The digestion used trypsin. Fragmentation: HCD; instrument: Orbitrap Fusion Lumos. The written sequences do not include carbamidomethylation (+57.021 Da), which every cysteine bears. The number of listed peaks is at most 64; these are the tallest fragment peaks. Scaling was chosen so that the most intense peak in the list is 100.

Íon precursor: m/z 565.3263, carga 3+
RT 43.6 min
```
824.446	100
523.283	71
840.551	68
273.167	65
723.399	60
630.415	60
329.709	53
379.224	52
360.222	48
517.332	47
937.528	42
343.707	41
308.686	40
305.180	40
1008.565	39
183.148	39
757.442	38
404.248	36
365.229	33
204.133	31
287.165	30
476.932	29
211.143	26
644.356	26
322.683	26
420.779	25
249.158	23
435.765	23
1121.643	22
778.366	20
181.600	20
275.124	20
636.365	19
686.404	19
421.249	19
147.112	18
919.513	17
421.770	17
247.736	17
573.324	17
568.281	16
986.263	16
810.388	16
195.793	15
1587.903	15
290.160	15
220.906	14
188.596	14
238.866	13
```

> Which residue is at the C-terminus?
Lysine [K].

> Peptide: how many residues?
It has 16 residues.

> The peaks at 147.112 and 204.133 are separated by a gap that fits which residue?
Observed difference: 57.021. Matching residue: glycine (G). Residue mass: 57.021.

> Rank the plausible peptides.
1. HKHAVIALTSIYGVGK 99%

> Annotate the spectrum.
147.11 = y1 | 204.13 = y2 | 287.17 = b5(2+) | 343.71 = b6(2+) | 360.22 = y4 | 379.22 = b7(2+) | 421.25 = int HAVI | 435.77 = b8(2+) | 523.28 = y5 | 573.32 = b5 | 636.37 = y6 | 686.40 = b6 | 723.40 = y7 | 757.44 = b7 | 824.45 = y8 | 919.51 = y9-H2O | 937.53 = y9 | 1008.57 = y10 | 1121.64 = y11

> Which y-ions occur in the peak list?
y1, y2, y4, y5, y6, y7, y8, y9, y10 and y11.

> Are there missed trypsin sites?
1, after K2.